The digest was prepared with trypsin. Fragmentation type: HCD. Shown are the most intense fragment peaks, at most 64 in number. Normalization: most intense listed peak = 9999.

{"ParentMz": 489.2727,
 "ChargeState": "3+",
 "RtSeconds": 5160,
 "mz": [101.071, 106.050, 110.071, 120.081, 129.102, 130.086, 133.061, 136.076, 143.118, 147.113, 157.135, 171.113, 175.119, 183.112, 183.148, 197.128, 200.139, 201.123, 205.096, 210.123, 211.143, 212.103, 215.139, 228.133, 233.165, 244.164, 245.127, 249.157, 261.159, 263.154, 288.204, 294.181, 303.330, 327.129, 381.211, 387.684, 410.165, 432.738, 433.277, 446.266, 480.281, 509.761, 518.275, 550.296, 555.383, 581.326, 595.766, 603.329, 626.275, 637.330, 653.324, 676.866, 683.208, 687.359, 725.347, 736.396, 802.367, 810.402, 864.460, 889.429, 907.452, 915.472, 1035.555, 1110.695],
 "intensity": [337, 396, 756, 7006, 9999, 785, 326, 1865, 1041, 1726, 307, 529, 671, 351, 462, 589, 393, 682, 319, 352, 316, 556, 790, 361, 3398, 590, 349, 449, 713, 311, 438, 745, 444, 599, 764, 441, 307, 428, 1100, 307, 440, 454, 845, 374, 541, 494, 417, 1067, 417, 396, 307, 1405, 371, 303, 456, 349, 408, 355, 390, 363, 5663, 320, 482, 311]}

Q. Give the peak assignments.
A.
120.081,F immonium
129.102,y1-H2O
130.086,y1-NH3
143.118,int GL-CO
147.113,y1
171.113,int GL
183.112,int TV-H2O
201.123,int TV
205.096,int FG
212.103,int PN
233.165,a2
261.159,b2
294.181,y2
327.129,int PND
381.211,y3
480.281,y4
509.761,y9-NH3^2
518.275,y9^2
581.326,y5
603.329,y11^2
676.866,y12^2
810.402,y7
889.429,y8-H2O
907.452,y8
1035.555,y9

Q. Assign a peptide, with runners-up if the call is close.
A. LFGLKPNDTVSFK
Posterior probability: 0.99
Alternatives: none in contention

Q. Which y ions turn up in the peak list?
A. y1, y2, y3, y4, y5, y7, y8, y9, y11 and y12.

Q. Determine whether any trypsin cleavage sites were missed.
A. Missed sites: 0.

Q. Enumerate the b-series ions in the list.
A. b2.

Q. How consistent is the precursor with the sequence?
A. The error is -1.0 ppm, given a calculated m/z of 489.2732.